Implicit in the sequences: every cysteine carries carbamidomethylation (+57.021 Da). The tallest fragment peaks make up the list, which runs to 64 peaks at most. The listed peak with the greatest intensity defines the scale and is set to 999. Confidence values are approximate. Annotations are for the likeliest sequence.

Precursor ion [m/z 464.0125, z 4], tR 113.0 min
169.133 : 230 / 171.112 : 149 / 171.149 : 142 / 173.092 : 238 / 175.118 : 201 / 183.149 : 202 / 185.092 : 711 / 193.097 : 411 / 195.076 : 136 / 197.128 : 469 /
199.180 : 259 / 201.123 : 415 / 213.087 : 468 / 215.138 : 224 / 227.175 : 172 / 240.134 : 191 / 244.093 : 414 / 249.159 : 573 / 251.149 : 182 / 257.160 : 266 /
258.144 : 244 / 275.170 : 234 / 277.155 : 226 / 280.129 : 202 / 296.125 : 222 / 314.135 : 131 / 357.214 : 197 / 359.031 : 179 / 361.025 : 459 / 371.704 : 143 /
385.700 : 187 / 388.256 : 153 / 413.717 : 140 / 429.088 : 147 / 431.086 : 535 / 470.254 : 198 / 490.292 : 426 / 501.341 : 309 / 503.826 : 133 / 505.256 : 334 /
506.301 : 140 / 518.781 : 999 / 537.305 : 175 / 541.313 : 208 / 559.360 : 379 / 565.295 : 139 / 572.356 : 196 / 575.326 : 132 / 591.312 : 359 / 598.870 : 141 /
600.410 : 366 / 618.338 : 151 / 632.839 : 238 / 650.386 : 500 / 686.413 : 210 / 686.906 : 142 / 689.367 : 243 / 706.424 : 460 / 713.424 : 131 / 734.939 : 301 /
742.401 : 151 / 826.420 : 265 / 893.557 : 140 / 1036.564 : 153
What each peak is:
275.170,y2
388.256,y3
501.341,y4
600.410,y5
893.557,y8
503.826,y9^2
572.356,y10^2
686.413,y12^2
734.939,y13^2
490.292,y13^3
213.087,b2
314.135,b3
257.160,y2-18
258.144,y2-17
195.076,b2-18
296.125,b3-18
185.092,a2
What it could be: {"DPTAPDLHLGHVVLLQK": "99%"}
Molecular formula: C84H137N23O24
Mass error: +0.1 ppm
Explained intensity: 27%
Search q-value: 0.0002
Protein match: Tyrosine--tRNA ligase (tyrS, O67632)
Protein positions: 40-56
Organism: Aquifex aeolicus
Residues the ladder does not order: D1-P2, D6-L7, G10-V12, Q16-K17

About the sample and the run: Sample species: Aquifex aeolicus. Sample conditions: strain: VF5; material: cells; medium: SME mineral medium with thiosulfate under H2/CO2; time: late exponential phase; extract: total protein extract (5% SDS), S-Trap digestion. Proteins were cut into peptides with trypsin. Fragmentation: HCD; instrument: Q Exactive.